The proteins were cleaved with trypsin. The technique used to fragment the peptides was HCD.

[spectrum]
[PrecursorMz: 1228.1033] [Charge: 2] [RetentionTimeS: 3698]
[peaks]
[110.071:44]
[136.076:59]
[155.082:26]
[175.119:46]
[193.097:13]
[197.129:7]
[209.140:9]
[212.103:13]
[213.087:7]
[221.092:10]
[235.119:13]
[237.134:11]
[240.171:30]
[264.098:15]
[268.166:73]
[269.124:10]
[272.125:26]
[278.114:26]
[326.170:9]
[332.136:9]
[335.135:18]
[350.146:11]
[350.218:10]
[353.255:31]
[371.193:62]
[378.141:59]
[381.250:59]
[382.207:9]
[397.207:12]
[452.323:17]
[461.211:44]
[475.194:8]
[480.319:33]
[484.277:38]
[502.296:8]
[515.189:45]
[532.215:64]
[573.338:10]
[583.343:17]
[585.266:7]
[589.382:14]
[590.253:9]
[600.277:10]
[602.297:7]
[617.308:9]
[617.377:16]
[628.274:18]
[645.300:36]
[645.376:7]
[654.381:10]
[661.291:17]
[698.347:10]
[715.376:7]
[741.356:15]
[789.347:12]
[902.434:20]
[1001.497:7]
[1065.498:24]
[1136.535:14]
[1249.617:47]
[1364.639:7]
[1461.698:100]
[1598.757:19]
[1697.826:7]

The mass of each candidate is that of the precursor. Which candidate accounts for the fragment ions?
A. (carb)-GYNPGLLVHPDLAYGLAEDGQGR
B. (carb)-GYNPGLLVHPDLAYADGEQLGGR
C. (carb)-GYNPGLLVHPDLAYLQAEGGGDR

Choice C ((carb)-GYNPGLLVHPDLAYLQAEGGGDR).

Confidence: 99%
Assigned peaks: 110.071 imm(H) | 136.076 imm(Y) | 155.082 internal PG | 175.119 y1 | 209.140 internal VH-CO | 212.103 internal NP | 213.087 internal PD | 235.119 internal HP | 237.134 internal VH | 264.098 b2 | 268.166 internal PGL | 269.124 internal NPG | 278.114 internal YN | 326.170 internal PDL | 350.146 a3 | 350.218 internal LVH | 378.141 b3 | 381.250 internal PGLL | 382.207 internal NPGL | 397.207 internal PDLA | 461.211 y5 | 475.194 b4 | 480.319 internal PGLLV | 515.189 b5-NH3 | 532.215 b5 | 590.253 y6 | 617.308 a6 | 617.377 internal PGLLVH | 628.274 b6-NH3 | 645.300 b6 | 661.291 y7 | 741.356 b7-NH3 | 789.347 y8 | 902.434 y9 | 1065.498 y10 | 1136.535 y11 | 1249.617 y12 | 1364.639 y13 | 1461.698 y14 | 1598.757 y15 | 1697.826 y16